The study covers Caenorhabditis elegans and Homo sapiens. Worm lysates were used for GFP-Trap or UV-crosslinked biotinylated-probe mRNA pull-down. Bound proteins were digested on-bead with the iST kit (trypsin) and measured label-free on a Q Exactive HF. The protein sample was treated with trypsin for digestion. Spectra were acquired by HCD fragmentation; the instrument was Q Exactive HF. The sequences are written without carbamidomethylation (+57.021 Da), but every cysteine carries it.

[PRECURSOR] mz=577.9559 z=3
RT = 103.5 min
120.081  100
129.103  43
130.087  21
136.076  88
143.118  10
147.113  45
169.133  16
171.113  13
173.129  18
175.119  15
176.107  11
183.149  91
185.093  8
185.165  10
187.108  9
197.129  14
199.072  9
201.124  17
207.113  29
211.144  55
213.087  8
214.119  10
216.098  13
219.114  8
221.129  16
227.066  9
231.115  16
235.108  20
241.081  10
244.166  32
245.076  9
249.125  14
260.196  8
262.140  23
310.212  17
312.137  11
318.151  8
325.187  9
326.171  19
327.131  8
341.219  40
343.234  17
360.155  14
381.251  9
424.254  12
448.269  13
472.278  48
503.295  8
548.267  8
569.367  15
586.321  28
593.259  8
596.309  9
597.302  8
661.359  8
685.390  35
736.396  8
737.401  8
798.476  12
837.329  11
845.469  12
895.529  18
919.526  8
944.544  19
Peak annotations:
y1 +K	147.113
y2 +D	262.140
y4 +PI	472.278
y5 +N	586.321
y6 +V	685.390
y7 +L	798.476
y8 +P	895.529
y8++	448.269
b2 +FT	249.125
b5 +ESQ	593.259
b7 +ED	837.329
y1-H2O	129.103
y1-NH3	130.087
b2-H2O	231.115
b3-H2O	360.155
a2	221.129
internal PLV	310.212
internal NPI	325.187
internal DPL	326.171
internal PLVN	424.254
F immonium	120.081
Proposed peptides:
  FTESQEDPLVNPIDK, 0.99
Mods: none
Chemical formula: C76H118N18O28
Calculated mass: 1730.8363 Da
Error: +5.5 ppm
Matched intensity: 41%
Cleavages seen: 9 of 14
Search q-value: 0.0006
Protein match: G protein gamma domain-containing protein (gpc-2, G5ECT6)
Location: 34-48
Species: Caenorhabditis elegans
Observed mass: 1730.846 Da
Residues the ladder does not order: F1-T2, E3-Q5, E6-D7, P12-I13